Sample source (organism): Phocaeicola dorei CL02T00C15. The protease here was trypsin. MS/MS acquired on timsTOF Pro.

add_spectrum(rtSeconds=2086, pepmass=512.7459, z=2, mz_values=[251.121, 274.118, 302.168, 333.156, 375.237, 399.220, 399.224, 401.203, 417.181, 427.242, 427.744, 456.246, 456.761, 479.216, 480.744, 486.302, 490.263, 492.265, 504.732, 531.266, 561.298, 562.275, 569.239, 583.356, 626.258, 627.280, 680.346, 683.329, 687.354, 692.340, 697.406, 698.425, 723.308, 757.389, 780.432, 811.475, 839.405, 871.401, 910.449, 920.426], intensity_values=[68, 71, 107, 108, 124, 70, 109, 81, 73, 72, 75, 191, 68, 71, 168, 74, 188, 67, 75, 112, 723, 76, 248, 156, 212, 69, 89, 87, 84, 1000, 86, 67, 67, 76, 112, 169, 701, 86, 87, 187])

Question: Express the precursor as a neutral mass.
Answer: 1023.477 Da, calculated as (m/z − 1.00728) × 2.

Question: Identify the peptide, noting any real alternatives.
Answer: NAFMADVTR
Chance of being right: 99%

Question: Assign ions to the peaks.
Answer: 333.156 is b3+; 375.237 is y3+; 417.181 is int. MADV; 490.263 is y4+; 561.298 is y5+; 692.340 is y6+; 839.405 is y7+; 910.449 is y8+

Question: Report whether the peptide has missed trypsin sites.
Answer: Zero missed sites.

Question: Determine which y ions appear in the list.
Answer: y3, y4, y5, y6, y7 and y8.

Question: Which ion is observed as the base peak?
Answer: At m/z 692.340 the ion is y6+, which denotes the last 6 residues (MADVTR), charge 1+.

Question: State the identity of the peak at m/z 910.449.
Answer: The m/z 910.449 peak is y8+, meaning the last 8 residues (AFMADVTR), charge 1+.